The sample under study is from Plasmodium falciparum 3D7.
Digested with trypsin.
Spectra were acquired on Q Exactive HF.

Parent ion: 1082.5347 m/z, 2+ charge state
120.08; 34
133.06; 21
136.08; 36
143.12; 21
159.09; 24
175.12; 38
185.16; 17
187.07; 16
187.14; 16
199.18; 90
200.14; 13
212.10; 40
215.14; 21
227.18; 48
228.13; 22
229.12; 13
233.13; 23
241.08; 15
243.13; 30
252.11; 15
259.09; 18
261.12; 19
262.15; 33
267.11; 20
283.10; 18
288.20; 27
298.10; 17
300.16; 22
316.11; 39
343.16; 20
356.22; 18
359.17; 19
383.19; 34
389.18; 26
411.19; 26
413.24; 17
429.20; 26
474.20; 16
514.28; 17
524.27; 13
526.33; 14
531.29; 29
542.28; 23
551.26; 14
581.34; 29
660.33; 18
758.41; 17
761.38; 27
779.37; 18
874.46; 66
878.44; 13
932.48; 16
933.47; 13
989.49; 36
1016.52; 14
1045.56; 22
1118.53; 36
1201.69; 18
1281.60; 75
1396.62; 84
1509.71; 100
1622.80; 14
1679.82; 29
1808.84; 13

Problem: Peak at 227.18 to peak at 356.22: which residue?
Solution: Spacing 129.04 -> glutamate (E), residue mass 129.04.

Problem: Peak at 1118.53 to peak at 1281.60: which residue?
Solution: Spacing 163.07 -> tyrosine (Y), residue mass 163.06.

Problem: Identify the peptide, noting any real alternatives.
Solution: LIEEGILDYEDLTENELR (confidence 99%)

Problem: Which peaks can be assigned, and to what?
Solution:
immonium Y	136.08
y_1	175.12
internal EG	187.07
internal LT-CO	187.14
a_2	199.18
internal LT	215.14
b_2	227.18
internal LD	229.12
internal EE-H2O	241.08
internal IE	243.13
internal EE	259.09
y_2	288.20
internal EEG-H2O	298.10
internal EGI	300.16
internal EEG	316.11
b_3	356.22
internal EGIL	413.24
internal IEEG	429.20
b_5-H2O	524.27
y_4	531.29
b_5	542.28
y_9-NH3++	551.26
y_5	660.33
y_6	761.38
y_7	874.46
y_8	989.49
y_9	1118.53
y_10	1281.60
y_11	1396.62
y_12	1509.71
y_13	1622.80
y_14	1679.82
y_15	1808.84

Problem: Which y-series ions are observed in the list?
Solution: y1, y2, y4, y5, y6, y7, y8, y9, y10, y11, y12, y13, y14 and y15.

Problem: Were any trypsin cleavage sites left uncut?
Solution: None were missed.